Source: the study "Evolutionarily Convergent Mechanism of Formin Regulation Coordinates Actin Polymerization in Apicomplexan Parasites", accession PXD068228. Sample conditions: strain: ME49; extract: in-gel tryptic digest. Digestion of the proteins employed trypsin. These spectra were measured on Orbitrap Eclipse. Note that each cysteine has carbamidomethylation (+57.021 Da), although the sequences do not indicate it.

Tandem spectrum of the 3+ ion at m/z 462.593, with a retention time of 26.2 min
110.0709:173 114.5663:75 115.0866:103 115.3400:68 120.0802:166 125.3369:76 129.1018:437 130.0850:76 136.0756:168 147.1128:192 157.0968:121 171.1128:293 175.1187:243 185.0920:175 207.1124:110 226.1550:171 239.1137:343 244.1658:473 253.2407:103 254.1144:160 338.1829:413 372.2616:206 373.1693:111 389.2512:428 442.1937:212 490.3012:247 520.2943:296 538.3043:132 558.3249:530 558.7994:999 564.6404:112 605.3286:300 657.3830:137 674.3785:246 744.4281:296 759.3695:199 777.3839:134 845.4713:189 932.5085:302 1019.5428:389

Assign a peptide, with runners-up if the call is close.
LGVPSSTSVGEKPK, probability 0.99

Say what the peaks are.
m/z 129.1018: y1-H2O
m/z 130.0850: y1-NH3
m/z 147.1128: y1
m/z 157.0968: int(GV)
m/z 171.1128: b2
m/z 185.0920: int(PS)
m/z 226.1550: y2-H2O
m/z 244.1658: y2
m/z 372.2616: y3
m/z 373.1693: int(PSST)
m/z 558.3249: y5
m/z 558.7994: y11++
m/z 744.4281: y7
m/z 845.4713: y8
m/z 932.5085: y9
m/z 1019.5428: y10

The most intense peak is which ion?
m/z 558.7994 = y11++; the last 11 residues (PSSTSVGEKPK), charge 2+.

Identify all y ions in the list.
y1, y2, y3, y5, y7, y8, y9, y10 and y11.

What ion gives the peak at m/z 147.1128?
m/z 147.1128 is y1: the last residue (K), charge 1+.

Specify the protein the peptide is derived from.
Polynucleotide kinase 3 phosphatase (TGME49_208320, S8FC50), residues 316 to 329.